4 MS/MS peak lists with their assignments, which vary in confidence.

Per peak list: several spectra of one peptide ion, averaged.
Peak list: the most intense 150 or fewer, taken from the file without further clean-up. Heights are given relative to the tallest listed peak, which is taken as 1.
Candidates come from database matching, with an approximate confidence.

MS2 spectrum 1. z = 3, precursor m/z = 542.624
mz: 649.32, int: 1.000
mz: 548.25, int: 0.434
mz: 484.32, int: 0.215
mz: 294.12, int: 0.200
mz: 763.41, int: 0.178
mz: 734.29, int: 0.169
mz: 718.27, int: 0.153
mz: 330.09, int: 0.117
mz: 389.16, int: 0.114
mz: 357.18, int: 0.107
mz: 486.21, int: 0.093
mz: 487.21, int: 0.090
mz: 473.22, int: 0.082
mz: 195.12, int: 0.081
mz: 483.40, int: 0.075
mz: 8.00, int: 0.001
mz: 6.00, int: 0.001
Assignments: 548.25 -> y5+, 649.32 -> y6+ +T, 357.18 -> y3-NH3+, 734.29 -> b6-NH3+
Peptide call: M[Oxidation]QQFVTLITSSINK (low, 60%) / another sequence or form (low, 40%)

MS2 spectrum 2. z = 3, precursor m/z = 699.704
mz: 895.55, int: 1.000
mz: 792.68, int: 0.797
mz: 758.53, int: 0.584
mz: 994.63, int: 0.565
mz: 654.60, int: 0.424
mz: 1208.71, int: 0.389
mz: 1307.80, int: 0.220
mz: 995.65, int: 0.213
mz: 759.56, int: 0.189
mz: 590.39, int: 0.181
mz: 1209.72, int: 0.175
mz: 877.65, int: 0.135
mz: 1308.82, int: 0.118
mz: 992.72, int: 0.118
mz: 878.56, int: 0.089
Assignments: 758.53 -> y8+, 895.55 -> y9+ +H, 994.63 -> y10+ +V, 1208.71 -> y12+ +DV, 1307.80 -> y13+ +V, 654.60 -> y13++, 792.68 -> y15++ +LY, 877.65 -> y17++ +AV, 992.72 -> y19++ +DD, 759.56 -> y8+ isotope, 995.65 -> y10+ isotope, 1209.72 -> y12+ isotope, 1308.82 -> y13+ isotope
Peptide call: LDDAVLYVDVVHANAAQGVK (fairly high, 90%)

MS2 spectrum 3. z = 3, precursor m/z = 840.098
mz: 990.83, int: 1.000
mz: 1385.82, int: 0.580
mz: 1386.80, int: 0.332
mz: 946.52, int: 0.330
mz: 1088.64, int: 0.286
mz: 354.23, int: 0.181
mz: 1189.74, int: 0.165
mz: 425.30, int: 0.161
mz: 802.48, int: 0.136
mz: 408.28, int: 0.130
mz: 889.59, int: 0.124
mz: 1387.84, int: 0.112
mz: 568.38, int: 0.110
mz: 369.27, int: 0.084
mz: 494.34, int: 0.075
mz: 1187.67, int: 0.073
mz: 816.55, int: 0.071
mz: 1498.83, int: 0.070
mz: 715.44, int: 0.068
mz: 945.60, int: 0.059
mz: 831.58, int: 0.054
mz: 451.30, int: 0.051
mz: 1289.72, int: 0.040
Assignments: 568.38 -> y5+, 802.48 -> y7+ +SF, 889.59 -> y8+ +S, 946.52 -> y9+ +G, 1088.64 -> y11+ +AA, 1187.67 -> y12+ +V, 1385.82 -> y14+ +PT, 1498.83 -> y15+ +L, 990.83 -> y20++, 354.23 -> b4+, 425.30 -> b5+ +A, 494.34 -> y4-NH3+, 408.28 -> b5-NH3+, 1386.80 -> y14+ isotope
Peptide call: NPAAANPPSSLLPTVAAGSSFGAQHR (fairly high, 90%)

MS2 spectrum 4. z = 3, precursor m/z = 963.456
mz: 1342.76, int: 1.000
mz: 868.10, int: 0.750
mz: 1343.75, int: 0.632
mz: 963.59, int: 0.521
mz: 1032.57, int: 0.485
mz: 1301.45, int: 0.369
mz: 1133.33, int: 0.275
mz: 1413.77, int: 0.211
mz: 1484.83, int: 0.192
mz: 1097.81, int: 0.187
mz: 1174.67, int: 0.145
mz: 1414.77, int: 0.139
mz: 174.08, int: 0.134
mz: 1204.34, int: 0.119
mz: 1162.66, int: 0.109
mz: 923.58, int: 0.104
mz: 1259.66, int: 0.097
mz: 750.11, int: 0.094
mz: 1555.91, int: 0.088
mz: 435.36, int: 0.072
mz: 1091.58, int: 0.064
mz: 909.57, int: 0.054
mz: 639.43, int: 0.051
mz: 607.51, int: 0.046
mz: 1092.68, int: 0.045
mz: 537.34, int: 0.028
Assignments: 435.36 -> y3+ +YPR, 1032.57 -> y8+, 1174.67 -> y10+ +AA, 1342.76 -> y12+ +PA, 1413.77 -> y13+ +A, 1484.83 -> y14+ +A, 1555.91 -> y15+ +A, 1097.81 -> y23++, 1133.33 -> y24++ +A, 1204.34 -> y26++ +AA, 1301.45 -> y28++ +PP, 868.10 -> y28+++, 174.08 -> b1+ +[Acetyl]-M, 607.51 -> b6-NH3+, 750.11 -> y24-H2O+++ or y24-NH3+++, 1343.75 -> y12+ isotope, 1414.77 -> y13+ isotope
Peptide call: [Acetyl]-MNPPAAAASTGAGGHAAAPAAAPEYAHYPR (fairly high, 90%)

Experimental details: Organism(s): Zea mays. For these spectra the fragmentation method was HCD. MS2 resolution: low (0.5 m/z tolerance).